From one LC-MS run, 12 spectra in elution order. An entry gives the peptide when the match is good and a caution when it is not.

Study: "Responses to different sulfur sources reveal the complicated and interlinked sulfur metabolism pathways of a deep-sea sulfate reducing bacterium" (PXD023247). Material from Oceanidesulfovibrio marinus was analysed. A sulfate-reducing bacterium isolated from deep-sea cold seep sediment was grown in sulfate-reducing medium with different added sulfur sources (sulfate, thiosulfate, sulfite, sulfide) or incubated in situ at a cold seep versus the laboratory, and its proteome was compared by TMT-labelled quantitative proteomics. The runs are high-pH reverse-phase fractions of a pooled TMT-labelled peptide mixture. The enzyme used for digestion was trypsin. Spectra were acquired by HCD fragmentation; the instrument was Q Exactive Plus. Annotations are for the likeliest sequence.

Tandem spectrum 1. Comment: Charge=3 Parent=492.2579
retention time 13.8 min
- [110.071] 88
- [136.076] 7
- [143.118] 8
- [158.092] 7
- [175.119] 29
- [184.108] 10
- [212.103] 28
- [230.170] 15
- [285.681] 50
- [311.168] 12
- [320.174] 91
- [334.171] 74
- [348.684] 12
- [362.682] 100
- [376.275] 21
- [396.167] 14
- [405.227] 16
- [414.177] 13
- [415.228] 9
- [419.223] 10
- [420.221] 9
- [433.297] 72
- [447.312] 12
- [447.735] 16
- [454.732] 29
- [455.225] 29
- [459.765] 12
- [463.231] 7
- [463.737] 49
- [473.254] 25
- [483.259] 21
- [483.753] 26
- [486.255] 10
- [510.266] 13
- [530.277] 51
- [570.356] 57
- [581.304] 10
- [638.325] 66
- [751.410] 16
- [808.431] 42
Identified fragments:
y(1) +R 175.119
y(4) +YTA 510.266
y(5) +A 581.304
y(6) +G 638.325
y(7) +L 751.410
y(8) +G 808.431
b(2) +(+229.16)-QN(+0.98) 473.254
b(3) +G 530.277
b(4)^2+ +H 334.171
b(5)^2+ +G 362.682
b(6)^2+ +L 419.223
b(7)^2+ +G 447.735
y(1)-NH3 158.092
prec-H2O^3+ 486.255
imm H 110.071
imm Y 136.076
cleaved tag 230.170
First choice: (+229.16)-QN(+0.98)GHGLGAYTAR
Posterior probability: 95%
Not ruled out: none found
Modified residues: a TMT 6/10/11-plex tag on the N-terminus and deamidation on N2; Calculated mass: 1473.7527 Da; Matched intensity: 49%; Residues whose order the peaks leave open: Q1-N2, Y9-A11

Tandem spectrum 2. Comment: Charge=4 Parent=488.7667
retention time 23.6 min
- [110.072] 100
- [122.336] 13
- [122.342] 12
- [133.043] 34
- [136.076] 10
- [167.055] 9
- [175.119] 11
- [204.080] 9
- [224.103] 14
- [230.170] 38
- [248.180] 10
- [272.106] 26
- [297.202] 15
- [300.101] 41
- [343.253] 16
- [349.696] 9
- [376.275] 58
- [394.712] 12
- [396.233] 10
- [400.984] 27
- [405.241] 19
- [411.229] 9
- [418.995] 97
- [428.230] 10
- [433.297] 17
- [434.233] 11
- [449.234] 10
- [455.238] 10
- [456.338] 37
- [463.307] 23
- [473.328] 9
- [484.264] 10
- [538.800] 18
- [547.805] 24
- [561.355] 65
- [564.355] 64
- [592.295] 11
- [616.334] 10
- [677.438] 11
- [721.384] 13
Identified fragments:
y(1) +K(+229.16) 376.275
y(2) +G 433.297
y(4) +AG 561.355
y(5) +C(+57.02) 721.384
b(1) +(+229.16)-L 343.253
b(2) +I 456.338
b(3)^2+ +H 297.202
b(5)^2+ +TD 405.241
b(8)^2+ +IGD 547.805
b(9)^2+ +H 616.334
b(9)^3+ 411.229
b(5)-H2O^2+ 396.233
b(8)-H2O^2+ 538.800
prec-H2O^4+ 484.264
imm H 110.072
imm C(cam) 133.043
cleaved tag 230.170
First choice: (+229.16)-LIHTDIGDHC(+57.02)AGGK(+229.16)
Posterior probability: 99%
Not ruled out: none found
Modified residues: a TMT 6/10/11-plex tag on the N-terminus, carbamidomethylation on C10 and a TMT 6/10/11-plex tag on K14; Calculated mass: 1951.0351 Da; Matched intensity: 52%; Residues whose order the peaks leave open: T4-D5, I6-D8, A11-G12

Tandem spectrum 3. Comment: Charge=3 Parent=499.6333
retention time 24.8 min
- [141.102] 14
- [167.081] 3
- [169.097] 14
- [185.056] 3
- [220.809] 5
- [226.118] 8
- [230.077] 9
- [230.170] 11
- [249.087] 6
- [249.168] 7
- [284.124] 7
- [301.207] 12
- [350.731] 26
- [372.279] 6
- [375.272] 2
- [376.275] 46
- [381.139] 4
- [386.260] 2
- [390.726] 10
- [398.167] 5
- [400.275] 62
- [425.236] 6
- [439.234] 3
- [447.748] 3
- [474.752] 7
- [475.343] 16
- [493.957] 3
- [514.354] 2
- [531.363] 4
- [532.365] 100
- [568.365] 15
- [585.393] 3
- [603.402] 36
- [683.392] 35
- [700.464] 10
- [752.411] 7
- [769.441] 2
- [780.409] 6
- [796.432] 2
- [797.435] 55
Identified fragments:
y(1) +K(+229.16) 376.275
y(2) +V 475.343
y(3) +G 532.365
y(4) +A 603.402
y(5)^2+ +P 350.731
b(1) +(+229.16)-A 301.207
b(2) +V 400.275
b(4) +PA 568.365
b(5) +D 683.392
b(6) +N 797.435
y(3)-H2O 514.354
y(4)-H2O 585.393
b(6)-NH3 780.409
a(2) 372.279
a(6) 769.441
prec-NH3^3+ 493.957
internal PA-CO 141.102
internal PA 169.097
internal PAG 226.118
internal DN 230.077
internal PAD 284.124
internal PADN 398.167
cleaved tag 230.170
First choice: (+229.16)-AVPADNPAGVK(+229.16)
Posterior probability: 99%
Not ruled out: none found
Modified residues: a TMT 6/10/11-plex tag on the N-terminus and a TMT 6/10/11-plex tag on K11; Calculated mass: 1495.8764 Da; Matched intensity: 85%; Residues whose order the peaks leave open: P3-A4

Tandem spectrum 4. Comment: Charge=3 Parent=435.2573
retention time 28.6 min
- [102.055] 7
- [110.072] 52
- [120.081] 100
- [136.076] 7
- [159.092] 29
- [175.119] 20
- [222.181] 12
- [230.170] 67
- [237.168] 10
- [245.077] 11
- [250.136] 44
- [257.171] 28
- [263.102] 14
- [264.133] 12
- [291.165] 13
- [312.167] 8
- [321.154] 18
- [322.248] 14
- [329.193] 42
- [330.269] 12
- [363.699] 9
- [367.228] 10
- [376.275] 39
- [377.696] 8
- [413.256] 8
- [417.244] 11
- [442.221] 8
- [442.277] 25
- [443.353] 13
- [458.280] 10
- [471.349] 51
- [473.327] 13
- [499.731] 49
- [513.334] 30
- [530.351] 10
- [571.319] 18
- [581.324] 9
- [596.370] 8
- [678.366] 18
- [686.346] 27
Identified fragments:
y(1) +R 175.119
y(3) +GP 329.193
y(4) +I 442.277
y(5) +E 571.319
y(6) +D 686.346
b(2) +K(+229.16)L 471.349
b(4)^2+ +FD 367.228
y(3)-NH3 312.167
a(1) 330.269
a(2) 443.353
imm E 102.055
imm F 120.081
cleaved tag 230.170
First choice: K(+229.16)LFDEIGPR
Posterior probability: 95%
Not ruled out: none found
Modified residues: a TMT 6/10/11-plex tag on K1; Calculated mass: 1302.7499 Da; Matched intensity: 45%; Residues whose order the peaks leave open: K1-L2, G7-P8

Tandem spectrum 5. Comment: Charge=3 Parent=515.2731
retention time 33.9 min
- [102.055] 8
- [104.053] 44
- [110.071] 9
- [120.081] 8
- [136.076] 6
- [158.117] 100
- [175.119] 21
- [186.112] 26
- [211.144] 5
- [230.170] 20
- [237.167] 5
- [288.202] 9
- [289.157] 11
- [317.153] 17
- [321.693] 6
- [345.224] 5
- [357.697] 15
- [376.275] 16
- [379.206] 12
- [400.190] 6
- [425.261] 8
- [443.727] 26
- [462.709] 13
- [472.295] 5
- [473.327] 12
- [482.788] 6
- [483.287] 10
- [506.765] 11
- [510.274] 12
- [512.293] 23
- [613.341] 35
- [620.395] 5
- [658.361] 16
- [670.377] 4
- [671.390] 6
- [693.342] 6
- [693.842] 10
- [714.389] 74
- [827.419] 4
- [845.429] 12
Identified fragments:
y(1) +K(+229.16) 376.275
y(2) +P 473.327
y(2)^2+ 237.167
y(3) +F 620.395
y(4)^2+ +D(+21.98) 379.206
y(5)^2+ +E 443.727
b(2) +(+229.16)-EL 472.295
b(4) +AD 658.361
imm E 102.055
imm F 120.081
cleaved tag 230.170
First choice: (+229.16)-ELADEDFPK(+229.16) plus a sodium ion in place of a proton (+21.982 Da), site not determined
Posterior probability: 90%
Not ruled out: none found

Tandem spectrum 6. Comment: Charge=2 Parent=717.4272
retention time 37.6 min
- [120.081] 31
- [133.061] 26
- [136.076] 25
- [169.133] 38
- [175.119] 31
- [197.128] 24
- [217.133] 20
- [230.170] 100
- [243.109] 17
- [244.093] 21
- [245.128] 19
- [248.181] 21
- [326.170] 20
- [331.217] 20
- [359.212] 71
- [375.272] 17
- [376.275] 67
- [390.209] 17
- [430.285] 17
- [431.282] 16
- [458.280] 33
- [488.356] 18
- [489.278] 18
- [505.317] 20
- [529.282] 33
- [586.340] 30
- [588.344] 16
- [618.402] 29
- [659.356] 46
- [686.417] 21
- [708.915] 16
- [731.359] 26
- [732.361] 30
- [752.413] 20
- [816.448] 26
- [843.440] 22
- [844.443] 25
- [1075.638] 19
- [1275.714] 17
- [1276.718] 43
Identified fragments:
y(1) +K(+229.16) 376.275
y(2) +Q(+0.98) 505.317
y(3) +L 618.402
y(7) 1075.638
b(1) +(+229.16)-E 359.212
b(2) +V 458.280
b(3) +Q 586.340
b(5) +MV 816.448
a(1) 331.217
a(2) 430.285
prec-NH3^2+ 708.915
cleaved tag 230.170
First choice: (+229.16)-EVQMVLQ(+0.98)K(+229.16)
Posterior probability: 99%
Not ruled out: none found
Modified residues: a TMT 6/10/11-plex tag on the N-terminus, deamidation on Q7 and a TMT 6/10/11-plex tag on K8; Calculated mass: 1432.8365 Da; Matched intensity: 40%; Residues whose order the peaks leave open: M4-V5

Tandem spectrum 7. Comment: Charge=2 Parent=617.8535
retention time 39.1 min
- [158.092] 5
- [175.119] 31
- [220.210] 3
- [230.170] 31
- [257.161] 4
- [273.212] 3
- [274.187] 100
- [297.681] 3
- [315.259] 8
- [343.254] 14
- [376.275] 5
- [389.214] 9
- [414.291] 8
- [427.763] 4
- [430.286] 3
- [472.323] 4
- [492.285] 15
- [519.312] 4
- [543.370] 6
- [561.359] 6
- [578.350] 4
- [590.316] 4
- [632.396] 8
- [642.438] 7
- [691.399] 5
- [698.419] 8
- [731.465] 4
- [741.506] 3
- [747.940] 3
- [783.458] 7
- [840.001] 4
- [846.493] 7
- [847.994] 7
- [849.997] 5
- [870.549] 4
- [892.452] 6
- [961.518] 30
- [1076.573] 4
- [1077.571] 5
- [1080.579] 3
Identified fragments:
y(1) +R 175.119
y(2) +V 274.187
y(3) +D 389.214
y(8) 892.452
b(1) +(+229.16)-I 343.254
b(2) +A 414.291
b(3) +F 561.359
b(4) +A 632.396
b(5) +V 731.465
b(6) +D 846.493
b(7) +D 961.518
y(1)-NH3 158.092
y(2)-NH3 257.161
a(1) 315.259
cleaved tag 230.170
First choice: (+229.16)-IAFAVDDVR
Posterior probability: 99%
Not ruled out: none found
Modified residues: a TMT 6/10/11-plex tag on the N-terminus; Calculated mass: 1233.6920 Da; Matched intensity: 69%; Residues whose order the peaks leave open: none

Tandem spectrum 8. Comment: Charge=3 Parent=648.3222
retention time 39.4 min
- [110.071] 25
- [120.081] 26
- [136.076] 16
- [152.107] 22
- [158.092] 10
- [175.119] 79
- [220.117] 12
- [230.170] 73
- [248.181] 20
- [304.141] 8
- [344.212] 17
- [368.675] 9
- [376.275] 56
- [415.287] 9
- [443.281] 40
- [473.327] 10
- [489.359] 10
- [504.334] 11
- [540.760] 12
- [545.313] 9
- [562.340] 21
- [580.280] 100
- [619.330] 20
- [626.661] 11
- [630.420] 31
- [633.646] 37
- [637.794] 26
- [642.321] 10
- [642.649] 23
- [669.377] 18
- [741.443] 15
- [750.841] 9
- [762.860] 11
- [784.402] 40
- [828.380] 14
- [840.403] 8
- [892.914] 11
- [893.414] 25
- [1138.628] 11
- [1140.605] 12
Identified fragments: none made
First choice: unknown

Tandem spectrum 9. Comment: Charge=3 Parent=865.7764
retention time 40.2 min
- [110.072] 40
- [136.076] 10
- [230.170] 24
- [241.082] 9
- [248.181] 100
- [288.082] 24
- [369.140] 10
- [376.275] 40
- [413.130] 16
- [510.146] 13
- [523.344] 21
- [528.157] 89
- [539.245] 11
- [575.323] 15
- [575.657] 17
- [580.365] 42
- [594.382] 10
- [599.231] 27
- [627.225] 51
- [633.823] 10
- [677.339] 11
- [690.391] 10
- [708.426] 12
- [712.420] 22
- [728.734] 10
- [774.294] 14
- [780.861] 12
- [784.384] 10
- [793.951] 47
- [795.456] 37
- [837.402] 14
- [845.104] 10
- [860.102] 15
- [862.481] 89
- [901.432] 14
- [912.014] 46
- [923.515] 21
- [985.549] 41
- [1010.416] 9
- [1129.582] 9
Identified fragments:
y(1) +K(+229.16) 376.275
y(2) +F 523.344
y(3) +A 594.382
imm H 110.072
imm Y 136.076
cleaved tag 230.170
First choice: (+229.16)-VTLYDGSYHSVDSSEMAFK(+229.16) with an M+1 precursor
Posterior probability: 30%
Not ruled out: none found

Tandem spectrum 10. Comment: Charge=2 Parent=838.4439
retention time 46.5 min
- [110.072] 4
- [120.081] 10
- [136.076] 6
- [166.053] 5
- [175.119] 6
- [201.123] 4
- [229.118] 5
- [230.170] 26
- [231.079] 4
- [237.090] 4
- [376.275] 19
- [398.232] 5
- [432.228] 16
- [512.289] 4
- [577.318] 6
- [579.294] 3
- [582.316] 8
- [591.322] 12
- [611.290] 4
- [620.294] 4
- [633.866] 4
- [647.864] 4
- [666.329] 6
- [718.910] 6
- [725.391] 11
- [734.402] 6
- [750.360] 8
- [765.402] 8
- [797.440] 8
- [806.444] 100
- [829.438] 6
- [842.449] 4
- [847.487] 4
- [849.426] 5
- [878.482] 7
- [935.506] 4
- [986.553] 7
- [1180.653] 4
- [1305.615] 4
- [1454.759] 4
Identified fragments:
y(1) +K(+229.16) 376.275
b(2) +(+229.16)-SD 432.228
b(3) +F 579.294
b(4) +S 666.329
b(5) +V 765.402
b(6) +I 878.482
b(7) +G 935.506
y(2)-NH3 577.318
y(4)-CH4SO 734.402
y(5)-CH4SO 847.487
y(8)-CH4SO 1180.653
prec-CH4SO^2+ 806.444
prec-H2O^2+ 829.438
imm F 120.081
cleaved tag 230.170
First choice: (+229.16)-SDFSVIGM(+15.99)W(+31.99)K(+229.16)
Posterior probability: 90%
Not ruled out: none found
Modified residues: a TMT 6/10/11-plex tag on the N-terminus, oxidation on M8, dioxidation on W9 and a TMT 6/10/11-plex tag on K10; Calculated mass: 1674.8693 Da; Matched intensity: 62%; Residues whose order the peaks leave open: S1-D2, M8-W9

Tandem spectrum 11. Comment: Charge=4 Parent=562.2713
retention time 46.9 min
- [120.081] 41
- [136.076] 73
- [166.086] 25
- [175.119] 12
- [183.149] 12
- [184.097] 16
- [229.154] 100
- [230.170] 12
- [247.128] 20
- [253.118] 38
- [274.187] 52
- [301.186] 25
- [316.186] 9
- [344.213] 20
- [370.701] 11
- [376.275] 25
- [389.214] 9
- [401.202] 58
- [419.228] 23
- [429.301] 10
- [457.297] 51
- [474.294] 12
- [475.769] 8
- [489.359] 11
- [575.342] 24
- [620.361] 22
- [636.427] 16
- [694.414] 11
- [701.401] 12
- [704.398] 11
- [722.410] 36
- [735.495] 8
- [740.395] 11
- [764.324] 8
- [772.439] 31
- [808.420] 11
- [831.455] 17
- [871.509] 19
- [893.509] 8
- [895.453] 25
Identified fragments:
y(1) +R 175.119
y(2) +V 274.187
y(3) +D 389.214
y(13)^2+ 764.324
b(1) +(+229.16)-N 344.213
b(2) +I 457.297
b(3) +Y 620.361
a(2) 429.301
imm Y 136.076
cleaved tag 230.170
First choice: (+229.16)-NIYVGNLPWSTTEDDVR + a calcium ion in place of two protons (+37.947 Da) (site open)
Posterior probability: 40%
Not ruled out: none found

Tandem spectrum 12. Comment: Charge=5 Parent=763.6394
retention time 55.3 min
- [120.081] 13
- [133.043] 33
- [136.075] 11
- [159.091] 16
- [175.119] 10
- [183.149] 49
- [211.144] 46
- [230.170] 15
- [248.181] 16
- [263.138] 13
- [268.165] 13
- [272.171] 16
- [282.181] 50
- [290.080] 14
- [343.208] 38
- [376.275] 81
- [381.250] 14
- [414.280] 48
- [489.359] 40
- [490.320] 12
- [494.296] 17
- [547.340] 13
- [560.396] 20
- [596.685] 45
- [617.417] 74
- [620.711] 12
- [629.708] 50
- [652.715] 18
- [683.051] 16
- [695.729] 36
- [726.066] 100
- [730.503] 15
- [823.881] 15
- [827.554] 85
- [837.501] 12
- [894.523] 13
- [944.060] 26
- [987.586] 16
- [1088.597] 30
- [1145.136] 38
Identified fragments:
y(1) +K(+229.16) 376.275
y(2) +I 489.359
y(3) +A 560.396
y(4) +G 617.417
y(5) +L 730.503
y(6) +P 827.554
y(6)^2+ 414.280
y(7) +C(+57.02) 987.586
y(7)^2+ 494.296
b(11)^2+ 837.501
b(12)^2+ +N 894.523
b(12)^3+ 596.685
b(13)^2+ +V 944.060
b(13)^3+ 629.708
b(14)^3+ +C(+57.02) 683.051
b(15)^2+ +E 1088.597
b(15)^3+ 726.066
b(16)^2+ +I 1145.136
internal PI-CO 183.149
internal PI 211.144
internal PLG 268.165
internal PLA 282.181
internal C(+57.02)E 290.080
internal PLAV 381.250
imm C(cam) 133.043
cleaved tag 230.170
First choice: (+229.16)-K(+229.16)PPIIDHSVLDNVC(+57.02)EIPLAVSAC(+57.02)PLGAIK(+229.16)
Posterior probability: 90%
Not ruled out: none found
Modified residues: a TMT 6/10/11-plex tag on the N-terminus, a TMT 6/10/11-plex tag on K1, carbamidomethylation on C14, carbamidomethylation on C23 and a TMT 6/10/11-plex tag on K29; Calculated mass: 3813.1505 Da; Matched intensity: 80%; Residues whose order the peaks leave open: K1-D11, P17-A22